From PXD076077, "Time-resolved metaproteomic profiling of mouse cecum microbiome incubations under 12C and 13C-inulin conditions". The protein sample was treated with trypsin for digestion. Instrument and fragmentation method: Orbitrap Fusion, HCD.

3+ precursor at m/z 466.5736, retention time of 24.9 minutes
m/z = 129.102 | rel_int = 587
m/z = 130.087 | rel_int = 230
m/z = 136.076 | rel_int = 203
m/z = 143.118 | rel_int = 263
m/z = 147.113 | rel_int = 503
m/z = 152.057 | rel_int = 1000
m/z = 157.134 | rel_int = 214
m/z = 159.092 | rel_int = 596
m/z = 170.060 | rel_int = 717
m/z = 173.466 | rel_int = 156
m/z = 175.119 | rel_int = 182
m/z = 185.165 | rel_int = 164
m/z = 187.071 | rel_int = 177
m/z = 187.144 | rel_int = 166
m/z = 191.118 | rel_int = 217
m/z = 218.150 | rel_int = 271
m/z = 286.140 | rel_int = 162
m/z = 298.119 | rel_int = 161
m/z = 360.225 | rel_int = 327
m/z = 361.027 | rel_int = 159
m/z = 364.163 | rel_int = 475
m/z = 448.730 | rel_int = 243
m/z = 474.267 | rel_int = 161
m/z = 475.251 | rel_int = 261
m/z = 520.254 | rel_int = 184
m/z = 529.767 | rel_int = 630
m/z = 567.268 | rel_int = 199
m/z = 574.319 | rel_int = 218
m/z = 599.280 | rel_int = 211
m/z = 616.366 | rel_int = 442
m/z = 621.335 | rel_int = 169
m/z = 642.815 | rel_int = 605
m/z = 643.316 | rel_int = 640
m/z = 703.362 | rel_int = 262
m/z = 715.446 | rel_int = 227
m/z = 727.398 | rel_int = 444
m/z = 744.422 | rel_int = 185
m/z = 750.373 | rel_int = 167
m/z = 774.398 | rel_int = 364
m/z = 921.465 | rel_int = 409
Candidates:
- IPEHFAAVDAEAK: 99%
Modified residues: none | Chemical formula: C63H96N16O20 | Error: +0.2 ppm | Matched intensity: 40% | Cleavages seen: 7 of 12 | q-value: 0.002 | Neutral mass: 1396.699 Da | Stretches of unproven order: P2-E3, A7-E11
Ion assignments:
mz,ion
643.316,y12²⁺ M+1
529.767,y10²⁺
642.815,y12²⁺
129.102,y1-H2O
147.113,y1
364.163,int(PEH)
921.465,y9
774.398,y8
218.150,y2
703.362,y7
130.087,y1-NH3
286.140,int(AVD)